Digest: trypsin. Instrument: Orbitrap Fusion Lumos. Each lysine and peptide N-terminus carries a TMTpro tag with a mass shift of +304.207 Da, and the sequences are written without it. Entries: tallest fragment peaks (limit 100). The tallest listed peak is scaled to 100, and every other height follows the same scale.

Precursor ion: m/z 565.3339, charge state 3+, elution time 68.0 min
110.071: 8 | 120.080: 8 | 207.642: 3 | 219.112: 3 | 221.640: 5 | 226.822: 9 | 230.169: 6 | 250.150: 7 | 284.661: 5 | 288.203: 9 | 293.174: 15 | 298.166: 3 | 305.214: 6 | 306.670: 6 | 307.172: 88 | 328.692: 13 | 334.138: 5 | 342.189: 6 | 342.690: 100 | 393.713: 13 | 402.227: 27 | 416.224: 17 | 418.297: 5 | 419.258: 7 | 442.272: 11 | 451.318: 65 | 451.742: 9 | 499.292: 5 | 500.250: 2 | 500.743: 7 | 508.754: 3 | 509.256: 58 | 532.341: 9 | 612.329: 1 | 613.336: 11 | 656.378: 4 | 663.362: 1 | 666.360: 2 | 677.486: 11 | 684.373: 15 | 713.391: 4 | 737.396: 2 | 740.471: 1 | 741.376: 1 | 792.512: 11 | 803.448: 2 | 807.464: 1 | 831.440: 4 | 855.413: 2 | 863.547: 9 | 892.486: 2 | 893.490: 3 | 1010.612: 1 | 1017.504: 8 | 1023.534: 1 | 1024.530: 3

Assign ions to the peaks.
y1 +K at 451.318 | y3 +LI at 677.486 | y4 +D at 792.512 | y5 +A at 863.547 | y6 +F at 1010.612 | b1 +H at 442.272 | b1(2+) at 221.640 | b2 +G at 499.292 | b2(2+) at 250.150 | b3 +N at 613.336 | b3(2+) at 307.172 | b4 +A at 684.373 | b4(2+) at 342.690 | b5 +F at 831.440 | b5(2+) at 416.224 | b6(2+) +A at 451.742 | b7 +D at 1017.504 | b7(2+) at 509.256 | b3-18(2+) at 298.166 | b4-18 at 666.360 | b7-18(2+) at 500.250 | b7-17(2+) at 500.743 | a4 at 656.378 | a5 at 803.448 | internal AF at 219.112 | internal FAD at 334.138 | H immonium at 110.071 | F immonium at 120.080 | cleaved tag at 305.214

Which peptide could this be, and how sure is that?
HGNAFADLIK (very strong)